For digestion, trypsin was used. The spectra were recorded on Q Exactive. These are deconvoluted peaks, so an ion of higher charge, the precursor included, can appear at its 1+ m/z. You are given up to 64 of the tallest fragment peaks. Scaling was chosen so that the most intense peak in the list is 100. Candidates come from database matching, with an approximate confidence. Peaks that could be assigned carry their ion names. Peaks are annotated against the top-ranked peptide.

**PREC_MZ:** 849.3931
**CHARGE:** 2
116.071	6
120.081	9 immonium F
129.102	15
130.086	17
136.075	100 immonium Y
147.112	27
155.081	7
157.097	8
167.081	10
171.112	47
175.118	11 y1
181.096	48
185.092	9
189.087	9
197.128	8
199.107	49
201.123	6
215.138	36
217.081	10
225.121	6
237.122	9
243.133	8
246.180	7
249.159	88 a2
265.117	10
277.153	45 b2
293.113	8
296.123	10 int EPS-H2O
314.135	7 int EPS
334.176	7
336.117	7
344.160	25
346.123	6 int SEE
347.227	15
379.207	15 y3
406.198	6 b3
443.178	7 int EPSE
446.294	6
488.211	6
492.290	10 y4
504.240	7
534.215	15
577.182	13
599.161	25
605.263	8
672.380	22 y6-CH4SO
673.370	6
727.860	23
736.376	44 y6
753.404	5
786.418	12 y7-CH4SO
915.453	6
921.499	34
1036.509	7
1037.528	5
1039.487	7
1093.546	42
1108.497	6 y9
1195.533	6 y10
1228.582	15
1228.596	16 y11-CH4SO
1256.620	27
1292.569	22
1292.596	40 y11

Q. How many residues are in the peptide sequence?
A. Residue count: 14.

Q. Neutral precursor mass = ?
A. Result 1696.772 Da; calc: (m/z − 1.00728) × 2.

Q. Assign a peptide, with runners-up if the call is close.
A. LYEPSEENPM[+15.9949]LGFR
Estimated confidence: confident

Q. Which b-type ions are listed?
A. b2 and b3.

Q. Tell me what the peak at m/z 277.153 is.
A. The m/z 277.153 peak is b2, meaning the first 2 residues (LY), charge 1+.